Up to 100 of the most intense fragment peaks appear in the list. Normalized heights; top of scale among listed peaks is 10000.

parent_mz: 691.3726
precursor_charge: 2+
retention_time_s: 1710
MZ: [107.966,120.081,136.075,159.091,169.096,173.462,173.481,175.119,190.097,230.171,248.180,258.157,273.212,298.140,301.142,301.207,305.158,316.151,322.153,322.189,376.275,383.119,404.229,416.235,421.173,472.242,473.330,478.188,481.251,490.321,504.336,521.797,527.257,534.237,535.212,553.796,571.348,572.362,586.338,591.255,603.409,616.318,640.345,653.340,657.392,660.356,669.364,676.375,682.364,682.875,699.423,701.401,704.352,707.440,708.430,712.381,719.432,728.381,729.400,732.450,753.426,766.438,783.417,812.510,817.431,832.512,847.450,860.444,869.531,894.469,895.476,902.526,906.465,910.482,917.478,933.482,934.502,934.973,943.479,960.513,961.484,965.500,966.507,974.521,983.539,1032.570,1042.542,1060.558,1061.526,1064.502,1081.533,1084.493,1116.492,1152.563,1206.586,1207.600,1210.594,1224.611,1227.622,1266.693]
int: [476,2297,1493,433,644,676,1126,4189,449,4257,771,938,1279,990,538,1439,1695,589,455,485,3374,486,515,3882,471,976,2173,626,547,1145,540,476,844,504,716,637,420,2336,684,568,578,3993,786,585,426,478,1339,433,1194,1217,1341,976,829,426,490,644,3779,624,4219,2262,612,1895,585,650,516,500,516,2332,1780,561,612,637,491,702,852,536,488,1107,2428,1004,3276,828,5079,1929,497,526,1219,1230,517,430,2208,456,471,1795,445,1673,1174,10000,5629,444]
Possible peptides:
1. [TMT6plex]-ADAEIMTVFR (confidence 99%)
PTMs: a TMT 6/10/11-plex tag on the N-terminus
Elemental formula: C58[13C]4H101N14[15N]O18S
Mass error: +2.3 ppm
Bonds covered: 9 of 9
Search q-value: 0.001
Protein match: Protein disulfide-isomerase (PDI, O48949)
Protein positions: 295-304
Taxon: Chlamydomonas reinhardtii
Fragment annotation: 966.507 y8; 230.171 whole tag; 729.400 b5; 175.119 y1; 616.318 b4; 416.235 b2; 961.484 b7; 943.479 b7-H2O; 860.444 b6; 120.081 immonium F; 1081.533 y9; 766.438 y6; 305.158 y2-NH3; 1207.600 b9; 301.207 b1; 273.212 a1; 1060.558 b8; 1042.542 b8-H2O; 682.364 p-H2O^2+; 701.401 a5; 895.476 y7; 653.340 y5; 404.229 y3-NH3; 322.189 y2; 1064.502 y9-NH3

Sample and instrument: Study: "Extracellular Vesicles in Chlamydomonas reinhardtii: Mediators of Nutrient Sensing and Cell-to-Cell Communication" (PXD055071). The sample under study is from Chlamydomonas reinhardtii. Recorded for this sample: material: extracellular vesicles from culture medium. Peptides were generated by digestion with trypsin. Note that the data were acquired on Orbitrap Fusion with HCD fragmentation.